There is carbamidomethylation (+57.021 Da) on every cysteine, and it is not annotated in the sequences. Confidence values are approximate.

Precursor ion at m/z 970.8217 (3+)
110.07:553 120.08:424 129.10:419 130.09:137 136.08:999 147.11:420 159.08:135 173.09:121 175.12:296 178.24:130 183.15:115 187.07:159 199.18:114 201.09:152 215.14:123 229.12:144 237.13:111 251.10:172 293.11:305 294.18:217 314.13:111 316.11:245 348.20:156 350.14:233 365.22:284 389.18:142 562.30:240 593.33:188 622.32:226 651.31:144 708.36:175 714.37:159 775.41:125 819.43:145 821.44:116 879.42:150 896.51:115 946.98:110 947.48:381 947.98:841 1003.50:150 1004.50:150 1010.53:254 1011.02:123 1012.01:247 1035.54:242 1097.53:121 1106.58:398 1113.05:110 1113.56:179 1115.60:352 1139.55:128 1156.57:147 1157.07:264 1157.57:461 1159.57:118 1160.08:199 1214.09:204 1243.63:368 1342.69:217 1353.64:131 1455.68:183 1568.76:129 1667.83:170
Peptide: GEYETTPIHVDVNIVHADVLDVEAFK
How sure: secure
Lower-ranked matches: none in contention
Precursor error: -0.5 ppm
Backbone bonds with an ion: 15 of 25
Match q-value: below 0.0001
Species: Prevotella intermedia
Measured neutral mass: 2909.443 Da
Peak annotations: y1 (147.11) | y2 (294.18) | y3 (365.22) | y5 (593.33) | y6 (708.36) | y7 (821.44) | y9 (1035.54) | y10 (1106.58) | y11 (1243.63) | y11^2+ (622.32) | y12 (1342.69) | y18^2+ (1010.53) | y20^2+ (1115.60) | b2 (187.07) | b3 (350.14) | b13 (1455.68) | b14 (1568.76) | b15 (1667.83) | b21^2+ (1159.57) | y1-H2O (129.10) | y1-NH3 (130.09) | a2 (159.08) | internal EA-CO (173.09) | internal EA (201.09) | internal LD (229.12) | internal HV (237.13) | internal EY (293.11) | internal PIH (348.20) | internal PIHVD (562.30) | imm. H (110.07) | imm. F (120.08) | imm. Y (136.08) | b21^2+ iso1 (1160.08)

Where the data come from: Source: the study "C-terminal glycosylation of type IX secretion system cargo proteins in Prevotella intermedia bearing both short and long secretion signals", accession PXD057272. The sample under study is from Prevotella intermedia ATCC 25611 = DSM 20706. Experimental condition: strain: ATCC 25611; medium: brain-heart infusion and tryptic soy broth with hemin, vitamin K and cysteine; time: 24 h growth. Proteolysis was carried out with trypsin. These spectra were measured on Orbitrap Fusion Lumos.